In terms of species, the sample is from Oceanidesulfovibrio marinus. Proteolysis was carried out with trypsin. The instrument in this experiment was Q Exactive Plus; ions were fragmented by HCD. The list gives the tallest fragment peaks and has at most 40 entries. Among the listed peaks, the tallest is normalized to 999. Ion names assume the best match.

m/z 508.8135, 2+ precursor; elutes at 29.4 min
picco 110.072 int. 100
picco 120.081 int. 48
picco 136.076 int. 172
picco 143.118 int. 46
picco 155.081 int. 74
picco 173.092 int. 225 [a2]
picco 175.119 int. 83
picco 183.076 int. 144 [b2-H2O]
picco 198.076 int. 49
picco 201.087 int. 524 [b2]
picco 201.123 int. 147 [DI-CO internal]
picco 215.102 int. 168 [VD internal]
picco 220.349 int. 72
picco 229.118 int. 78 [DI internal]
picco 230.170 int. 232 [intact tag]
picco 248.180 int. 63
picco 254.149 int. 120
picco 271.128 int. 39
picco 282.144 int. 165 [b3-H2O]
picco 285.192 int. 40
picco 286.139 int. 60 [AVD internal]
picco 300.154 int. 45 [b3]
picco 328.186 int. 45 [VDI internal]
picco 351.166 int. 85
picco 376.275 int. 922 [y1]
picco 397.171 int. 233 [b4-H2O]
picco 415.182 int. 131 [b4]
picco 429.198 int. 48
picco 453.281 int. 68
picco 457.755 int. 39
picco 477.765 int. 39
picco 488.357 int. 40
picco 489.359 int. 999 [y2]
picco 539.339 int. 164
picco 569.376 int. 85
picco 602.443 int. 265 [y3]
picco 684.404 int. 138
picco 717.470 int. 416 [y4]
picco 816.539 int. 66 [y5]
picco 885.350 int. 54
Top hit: EAVDILK(tmt)
Assignment confidence: 0.99
Chemical formula: C43[13C]4H82N9[15N]O14
Theoretical neutral mass: 1015.6117 Da
Mass error: +0.8 ppm
Explained intensity: 74%
Bond coverage: 5 of 6
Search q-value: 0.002
Protein match: Asparagine--tRNA ligase (asnS, A0A6P1ZBL7)
Residues: 308-314
Measured neutral mass: 1015.612 Da
Residues the ladder does not order: E1-A2